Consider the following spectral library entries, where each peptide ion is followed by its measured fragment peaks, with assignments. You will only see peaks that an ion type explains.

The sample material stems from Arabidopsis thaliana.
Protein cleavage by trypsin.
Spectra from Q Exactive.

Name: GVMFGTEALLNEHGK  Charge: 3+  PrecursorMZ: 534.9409
120.082 56 F immonium
129.103 100 a2
141.066 6 internal GT-H2O
147.113 6 y1
157.098 27 b2
159.077 7 internal GT
204.136 12 y2
205.099 10 internal FG
251.123 41 internal MF-CO
279.117 10 internal MF
341.190 20 y3
470.237 6 y4
576.295 9 y11-NH3++
584.281 28 y5
584.801 9 y11++
697.367 42 y6
810.448 43 y7
881.485 27 y8
1010.537 20 y9
1168.593 16 y11
Match confidence: firm